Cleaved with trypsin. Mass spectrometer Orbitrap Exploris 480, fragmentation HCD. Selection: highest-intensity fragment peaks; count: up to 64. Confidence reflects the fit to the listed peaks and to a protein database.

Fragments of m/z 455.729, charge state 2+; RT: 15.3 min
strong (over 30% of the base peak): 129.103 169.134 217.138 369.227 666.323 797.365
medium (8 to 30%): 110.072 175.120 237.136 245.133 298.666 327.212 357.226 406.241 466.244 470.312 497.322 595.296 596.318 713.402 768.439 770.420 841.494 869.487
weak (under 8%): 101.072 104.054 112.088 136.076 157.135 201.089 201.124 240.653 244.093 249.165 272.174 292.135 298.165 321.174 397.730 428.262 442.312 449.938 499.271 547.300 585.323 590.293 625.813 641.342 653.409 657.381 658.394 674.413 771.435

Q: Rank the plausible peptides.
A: LMAEYQR (highly likely, 85%); alternatively other (less likely, 15%)

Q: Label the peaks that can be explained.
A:
ion	m/z
imm(Q)	101.072
imm(M)	104.054
imm(R-NH3)	112.088
imm(Y)	136.076
y(1)	175.120
a(2)	217.138
b(2)	245.133
y(3)	466.244
y(5)	666.323
y(6)	797.365

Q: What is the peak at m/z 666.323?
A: m/z 666.323 = y(5); the last 5 residues (AEYQR), charge 1+.

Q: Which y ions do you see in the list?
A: y1, y3, y5 and y6.

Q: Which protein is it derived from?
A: tRNA (Adenine22-N1)-methyltransferase (SAMN02745219_03361, A0A1M6M861, Desulfofundulus thermosubterraneus), residues 189 to 195.